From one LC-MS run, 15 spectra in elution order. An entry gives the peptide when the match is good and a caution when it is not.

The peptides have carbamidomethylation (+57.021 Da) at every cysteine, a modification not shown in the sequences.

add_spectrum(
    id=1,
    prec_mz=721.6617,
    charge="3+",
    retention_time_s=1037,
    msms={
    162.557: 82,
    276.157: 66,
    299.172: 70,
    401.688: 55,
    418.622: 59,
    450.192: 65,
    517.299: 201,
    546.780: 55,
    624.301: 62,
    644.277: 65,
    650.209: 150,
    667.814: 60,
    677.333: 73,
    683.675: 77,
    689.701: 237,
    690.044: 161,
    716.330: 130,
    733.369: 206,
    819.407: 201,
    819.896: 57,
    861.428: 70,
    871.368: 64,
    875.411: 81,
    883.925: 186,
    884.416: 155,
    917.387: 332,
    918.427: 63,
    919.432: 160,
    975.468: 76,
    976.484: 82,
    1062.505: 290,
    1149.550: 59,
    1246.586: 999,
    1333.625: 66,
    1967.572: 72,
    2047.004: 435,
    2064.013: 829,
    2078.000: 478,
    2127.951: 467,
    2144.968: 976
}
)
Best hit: KTS[+79.9663]PAQHSPSSNQTDIQEK [probable]
Error: -0.4 ppm
Matched intensity: 38%
Order taken from the database: K1-S3, P4-H7, T14-D15, I16-Q17, E18-K19
Fragment ions:
276.157: y2
517.299: y4
733.369: y6
861.428: y7
975.468: y8
1062.505: y9
1149.550: y10
1246.586: y11
1333.625: y12
883.925: y16^2
917.387: b8
875.411: y16-NH3^2
918.427: y17-H3PO4^2
299.172: b3-H3PO4
819.407: b8-H3PO4
450.192: b8-H2O^2
871.368: b16-H2O^2

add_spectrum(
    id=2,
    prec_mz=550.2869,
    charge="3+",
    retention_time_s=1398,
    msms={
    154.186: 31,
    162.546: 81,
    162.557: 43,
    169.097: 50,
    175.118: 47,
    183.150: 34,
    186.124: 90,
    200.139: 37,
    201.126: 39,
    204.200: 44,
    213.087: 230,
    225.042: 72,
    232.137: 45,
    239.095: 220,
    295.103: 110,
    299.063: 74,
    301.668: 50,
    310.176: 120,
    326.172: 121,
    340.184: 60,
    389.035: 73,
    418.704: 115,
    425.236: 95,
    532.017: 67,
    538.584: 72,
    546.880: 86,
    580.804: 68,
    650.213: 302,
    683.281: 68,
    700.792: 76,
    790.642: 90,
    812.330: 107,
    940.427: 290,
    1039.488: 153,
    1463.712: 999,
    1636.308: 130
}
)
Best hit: GKPDIVVKEDEEYK [probable]
Error: +2.0 ppm
Matched intensity: 53%
Order taken from the database: G1-K2, P3-V6, D10-E12, Y13-K14
Fragment ions:
310.176: y2
683.281: y5
812.330: y6
940.427: y7
1039.488: y8
1463.712: y12
186.124: b2
169.097: b2-NH3
213.087: int PD
326.172: int PDI
425.236: int PDIV

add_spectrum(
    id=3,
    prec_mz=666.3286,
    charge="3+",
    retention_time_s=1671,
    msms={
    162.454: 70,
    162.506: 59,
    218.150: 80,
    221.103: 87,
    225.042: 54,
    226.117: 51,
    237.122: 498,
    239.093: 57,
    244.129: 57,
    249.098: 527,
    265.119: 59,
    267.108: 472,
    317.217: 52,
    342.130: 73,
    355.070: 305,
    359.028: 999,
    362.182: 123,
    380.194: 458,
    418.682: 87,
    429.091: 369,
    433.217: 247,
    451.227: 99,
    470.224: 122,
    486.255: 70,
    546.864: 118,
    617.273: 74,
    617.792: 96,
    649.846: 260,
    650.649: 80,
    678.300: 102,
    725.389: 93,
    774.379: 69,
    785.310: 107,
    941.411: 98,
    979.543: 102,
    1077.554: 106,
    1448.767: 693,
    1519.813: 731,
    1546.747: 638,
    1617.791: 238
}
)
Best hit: EHIAPEDKPAQVS[+79.9663]PTVAK [probable]
Error: -1.4 ppm
Matched intensity: 56%
Order taken from the database: E1-H2, P5-K8, P9-T15, A17-K18
Fragment ions:
218.150: y2
317.217: y3
1077.554: y10
1546.747: y14
1617.791: y15
267.108: b2
380.194: b3
451.227: b4
226.117: b4^2
979.543: y10-H3PO4
1448.767: y14-H3PO4
1519.813: y15-H3PO4
249.098: b2-H2O
362.182: b3-H2O
433.217: b4-H2O
244.129: int DK
342.130: int PED
470.224: int PEDK

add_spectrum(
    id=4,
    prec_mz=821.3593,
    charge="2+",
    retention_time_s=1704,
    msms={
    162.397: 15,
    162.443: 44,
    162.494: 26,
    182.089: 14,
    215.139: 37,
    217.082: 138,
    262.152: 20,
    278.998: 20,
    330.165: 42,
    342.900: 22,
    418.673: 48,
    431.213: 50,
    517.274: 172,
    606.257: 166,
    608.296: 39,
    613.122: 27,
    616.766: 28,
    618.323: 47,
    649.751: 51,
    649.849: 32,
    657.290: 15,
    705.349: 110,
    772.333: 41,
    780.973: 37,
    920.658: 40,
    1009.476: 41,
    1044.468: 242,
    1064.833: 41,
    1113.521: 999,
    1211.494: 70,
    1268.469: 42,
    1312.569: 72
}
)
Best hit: SEITPS[+79.9663]NQSTPASSR [probable]
Error: -0.2 ppm
Matched intensity: 69%
Order taken from the database: S1-E2, P5-Q8, P11-S13, S14-R15
Fragment ions:
262.152: y2
517.274: y5
618.323: y6
705.349: y7
1211.494: y11
606.257: y11^2
1312.569: y12
217.082: b2
330.165: b3
431.213: b4
1113.521: y11-H3PO4
215.139: int IT

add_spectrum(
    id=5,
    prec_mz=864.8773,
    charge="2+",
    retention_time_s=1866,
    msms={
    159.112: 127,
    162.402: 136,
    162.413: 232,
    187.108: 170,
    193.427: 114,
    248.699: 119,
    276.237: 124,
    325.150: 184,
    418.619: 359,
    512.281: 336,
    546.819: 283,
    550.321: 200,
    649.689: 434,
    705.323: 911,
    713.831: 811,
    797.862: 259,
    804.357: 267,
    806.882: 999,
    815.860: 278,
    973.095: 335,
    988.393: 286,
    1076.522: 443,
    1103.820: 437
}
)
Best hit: VSSS[+79.9663]PDSNVTYHVEK [outside chance]; VSS[+79.9663]SPDSNVTYHVEK [outside chance]
Fragment ions, taking the likeliest candidate:
512.281: y4
1076.522: y9
187.108: b2
159.112: a2

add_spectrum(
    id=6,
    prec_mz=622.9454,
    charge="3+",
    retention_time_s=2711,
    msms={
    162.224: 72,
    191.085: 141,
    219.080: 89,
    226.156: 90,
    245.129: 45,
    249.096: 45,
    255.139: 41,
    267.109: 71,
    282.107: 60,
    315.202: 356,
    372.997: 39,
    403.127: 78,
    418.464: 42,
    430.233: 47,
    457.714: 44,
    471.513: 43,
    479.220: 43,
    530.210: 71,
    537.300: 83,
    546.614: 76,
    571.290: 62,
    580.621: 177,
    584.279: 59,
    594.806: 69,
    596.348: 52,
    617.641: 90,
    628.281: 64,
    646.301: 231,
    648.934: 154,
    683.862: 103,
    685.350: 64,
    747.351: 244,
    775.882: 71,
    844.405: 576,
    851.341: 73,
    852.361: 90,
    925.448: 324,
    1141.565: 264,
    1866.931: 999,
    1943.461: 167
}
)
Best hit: SMS[+79.9663]DPKPLSPTSEDPAK [secure]
Error: +1.4 ppm
Matched intensity: 51%
Order taken from the database: S1-M2, S3-D4, P5-K6, P7-S9, S12-E13, P15-K17
Fragment ions:
315.202: y3
430.233: y4
646.301: y6
747.351: y7
844.405: y8
1141.565: y11
571.290: y11^2
683.862: y13^2
219.080: b2
775.882: y15-H3PO4^2
403.127: b4-H3PO4
628.281: b6-H3PO4
925.448: b9-H3PO4
191.085: a2
226.156: int PK
530.210: int PTSED

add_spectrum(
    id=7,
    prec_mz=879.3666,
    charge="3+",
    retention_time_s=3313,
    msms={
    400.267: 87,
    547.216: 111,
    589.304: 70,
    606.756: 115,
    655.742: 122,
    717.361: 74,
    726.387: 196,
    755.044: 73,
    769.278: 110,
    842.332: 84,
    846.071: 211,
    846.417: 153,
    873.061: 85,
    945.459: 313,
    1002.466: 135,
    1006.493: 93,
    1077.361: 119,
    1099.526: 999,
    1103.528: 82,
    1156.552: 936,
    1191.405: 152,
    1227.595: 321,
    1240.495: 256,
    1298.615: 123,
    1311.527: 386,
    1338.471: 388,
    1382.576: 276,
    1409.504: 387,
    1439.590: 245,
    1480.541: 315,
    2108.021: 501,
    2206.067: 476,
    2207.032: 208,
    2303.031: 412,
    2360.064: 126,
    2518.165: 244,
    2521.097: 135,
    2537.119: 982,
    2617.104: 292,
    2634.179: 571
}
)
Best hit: [+42.0106]-ADRDS[+79.9663]GSEHGGFAAGPGPMQQGAASR [uncertain]; [+42.0106]-ADRDSGS[+79.9663]EHGGFAAGPGPMQQGAASR [uncertain]
Fragment ions, taking the likeliest candidate:
589.304: y6
717.361: y7
945.459: y9
1002.466: y10
1099.526: y11
1156.552: y12
1227.595: y13
1298.615: y14
1077.361: b9
1191.405: b11
1338.471: b12
1409.504: b13
1480.541: b14
769.278: b15^2
842.332: b8-H3PO4
547.216: b11-H3PO4^2
1240.495: b12-H3PO4
1311.527: b13-H3PO4
1382.576: b14-H3PO4
1439.590: b15-H3PO4

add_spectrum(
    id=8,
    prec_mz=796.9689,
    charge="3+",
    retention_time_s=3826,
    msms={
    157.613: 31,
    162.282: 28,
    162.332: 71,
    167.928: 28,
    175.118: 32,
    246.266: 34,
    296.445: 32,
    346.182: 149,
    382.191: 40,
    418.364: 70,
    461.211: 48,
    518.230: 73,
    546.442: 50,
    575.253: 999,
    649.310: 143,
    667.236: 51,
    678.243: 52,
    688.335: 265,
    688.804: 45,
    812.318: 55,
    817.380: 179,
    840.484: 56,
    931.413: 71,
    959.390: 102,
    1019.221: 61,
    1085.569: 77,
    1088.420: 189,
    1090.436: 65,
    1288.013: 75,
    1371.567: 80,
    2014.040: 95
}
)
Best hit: MIHGEEDFEDS[+79.9663]DSEIGGDGGGR [favoured]; MIHGEEDFEDSDS[+79.9663]EIGGDGGGR [outside chance]
Fragment ions, taking the likeliest candidate:
175.118: y1
346.182: y4
461.211: y5
518.230: y6
575.253: y7
688.335: y8
817.380: y9
382.191: b3
812.318: b7
959.390: b8
1088.420: b9

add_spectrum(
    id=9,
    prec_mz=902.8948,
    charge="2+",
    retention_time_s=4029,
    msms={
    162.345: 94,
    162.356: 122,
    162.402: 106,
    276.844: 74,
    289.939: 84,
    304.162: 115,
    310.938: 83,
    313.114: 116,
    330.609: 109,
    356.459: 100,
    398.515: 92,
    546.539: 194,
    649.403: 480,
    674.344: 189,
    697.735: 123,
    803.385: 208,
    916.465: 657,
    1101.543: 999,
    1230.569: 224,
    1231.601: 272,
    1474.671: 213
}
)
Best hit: NSEDEEGQLEEQIER [probable]
Error: -0.5 ppm
Matched intensity: 54%
Order taken from the database: N1-E3, D4-E6, G7-Q8, E11-I13, E14-R15
Fragment ions:
304.162: y2
674.344: y5
803.385: y6
916.465: y7
1101.543: y9
1474.671: y12
313.114: b3-H2O

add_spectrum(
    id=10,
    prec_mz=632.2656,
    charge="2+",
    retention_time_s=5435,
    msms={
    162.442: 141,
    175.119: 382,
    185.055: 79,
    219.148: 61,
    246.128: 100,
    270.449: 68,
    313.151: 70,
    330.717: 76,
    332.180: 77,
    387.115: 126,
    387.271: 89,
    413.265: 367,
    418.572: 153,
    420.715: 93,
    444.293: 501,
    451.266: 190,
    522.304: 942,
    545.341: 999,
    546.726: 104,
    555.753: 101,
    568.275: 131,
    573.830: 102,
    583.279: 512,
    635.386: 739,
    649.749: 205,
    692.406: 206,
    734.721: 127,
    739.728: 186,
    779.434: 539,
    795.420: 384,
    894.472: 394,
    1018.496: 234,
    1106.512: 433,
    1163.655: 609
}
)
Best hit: S[+79.9663]SDDSFTGLVR [uncertain]; SS[+79.9663]DDSFTGLVR [uncertain]
Fragment ions, taking the likeliest candidate:
175.119: y1
387.271: y3
444.293: y4
545.341: y5
692.406: y6
779.434: y7
894.472: y8
387.115: b4-H3PO4
583.279: prec-H3PO4^2

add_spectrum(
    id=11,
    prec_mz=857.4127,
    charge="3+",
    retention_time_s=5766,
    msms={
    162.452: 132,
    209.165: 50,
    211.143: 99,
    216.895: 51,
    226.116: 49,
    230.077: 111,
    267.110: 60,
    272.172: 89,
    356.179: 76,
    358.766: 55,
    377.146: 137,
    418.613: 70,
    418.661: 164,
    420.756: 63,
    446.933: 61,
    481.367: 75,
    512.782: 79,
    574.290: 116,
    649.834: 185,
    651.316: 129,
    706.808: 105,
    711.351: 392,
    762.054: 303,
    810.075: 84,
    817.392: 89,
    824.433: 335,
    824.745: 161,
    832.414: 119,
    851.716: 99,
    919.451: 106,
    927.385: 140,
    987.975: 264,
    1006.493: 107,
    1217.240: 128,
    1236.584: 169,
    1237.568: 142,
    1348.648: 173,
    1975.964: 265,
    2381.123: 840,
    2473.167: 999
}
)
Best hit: TSPLVHS[+79.9663]DSSLGLGDSLLHNSTPR [outside chance]; TSPLVHSDSS[+79.9663]LGLGDSLLHNSTPR [outside chance]; TSPLVHSDS[+79.9663]SLGLGDSLLHNSTPR [outside chance]; TSPLVHSDSSLGLGDS[+79.9663]LLHNSTPR [outside chance]
Fragment ions, taking the likeliest candidate:
272.172: y2
574.290: y5
711.351: y6
356.179: y6^2
824.433: y7
512.782: y9^2
919.451: y18-H3PO4^2
987.975: y19-H3PO4^2
824.745: prec-H3PO4^3

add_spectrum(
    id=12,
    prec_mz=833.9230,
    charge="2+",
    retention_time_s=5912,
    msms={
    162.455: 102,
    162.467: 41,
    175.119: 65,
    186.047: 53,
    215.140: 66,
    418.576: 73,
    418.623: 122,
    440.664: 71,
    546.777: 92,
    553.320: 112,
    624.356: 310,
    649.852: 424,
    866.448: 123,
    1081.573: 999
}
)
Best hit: ELDDISQEIAHLQR [probable]
Error: -0.5 ppm
Matched intensity: 58%
Order taken from the database: E1-I5, S6-I9, H11-Q13
Fragment ions:
175.119: y1
553.320: y4
624.356: y5
1081.573: y9
215.140: a2

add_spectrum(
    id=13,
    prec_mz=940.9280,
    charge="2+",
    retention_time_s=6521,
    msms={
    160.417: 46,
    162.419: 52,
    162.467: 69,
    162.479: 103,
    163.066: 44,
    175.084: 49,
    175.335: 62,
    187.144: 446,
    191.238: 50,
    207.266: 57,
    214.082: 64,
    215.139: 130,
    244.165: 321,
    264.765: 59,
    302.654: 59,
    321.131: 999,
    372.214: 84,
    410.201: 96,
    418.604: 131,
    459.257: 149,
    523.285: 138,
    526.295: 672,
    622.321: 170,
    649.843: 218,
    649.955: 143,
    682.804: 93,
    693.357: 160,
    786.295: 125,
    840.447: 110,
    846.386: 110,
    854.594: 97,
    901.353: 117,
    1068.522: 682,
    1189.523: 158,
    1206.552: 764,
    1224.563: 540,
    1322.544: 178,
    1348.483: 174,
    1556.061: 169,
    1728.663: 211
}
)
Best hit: TISGSISS[+79.9663]PMFAYSQPK [favoured]; TISGSIS[+79.9663]SPMFAYSQPK [outside chance]
Fragment ions, taking the likeliest candidate:
244.165: y2
459.257: y4
622.321: y5
693.357: y6
1068.522: y9
1322.544: y11
215.139: b2
1224.563: y11-H3PO4
187.144: a2

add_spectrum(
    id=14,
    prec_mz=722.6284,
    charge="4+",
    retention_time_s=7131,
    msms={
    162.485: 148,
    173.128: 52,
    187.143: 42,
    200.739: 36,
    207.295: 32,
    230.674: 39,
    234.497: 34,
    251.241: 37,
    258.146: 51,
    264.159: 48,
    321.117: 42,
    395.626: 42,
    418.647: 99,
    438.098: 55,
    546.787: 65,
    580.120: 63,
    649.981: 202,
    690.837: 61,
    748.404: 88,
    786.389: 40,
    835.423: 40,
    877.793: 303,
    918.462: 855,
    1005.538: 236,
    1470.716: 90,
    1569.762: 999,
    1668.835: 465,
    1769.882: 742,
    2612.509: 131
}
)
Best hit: SGIPVDHSLVITVGNELTHPSEAPYVR [uncertain]
Fragment ions:
918.462: y8
1569.762: y14
1668.835: y15
1769.882: y16
258.146: b3
1005.538: b10

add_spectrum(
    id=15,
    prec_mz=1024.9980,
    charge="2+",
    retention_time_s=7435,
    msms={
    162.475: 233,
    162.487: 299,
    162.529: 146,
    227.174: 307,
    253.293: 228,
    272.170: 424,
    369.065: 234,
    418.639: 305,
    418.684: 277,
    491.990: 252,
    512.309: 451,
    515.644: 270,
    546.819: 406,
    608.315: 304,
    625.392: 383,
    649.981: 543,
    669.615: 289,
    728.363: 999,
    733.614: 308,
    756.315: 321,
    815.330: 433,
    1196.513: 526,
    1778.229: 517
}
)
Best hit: ILAVDLIQGACS[+79.9663]PGSSQPR [probable]
Error: +2.6 ppm
Matched intensity: 30%
Order taken from the database: A3-D5, I7-S12, P13-Q17, P18-R19
Fragment ions:
272.170: y2
728.363: y7
227.174: b2
512.309: b5
625.392: b6

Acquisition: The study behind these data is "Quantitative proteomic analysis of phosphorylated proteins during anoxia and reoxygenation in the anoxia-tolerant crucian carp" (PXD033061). Taxonomy: Carassius carassius. Digest: trypsin. The mass spectrometer was Q Exactive.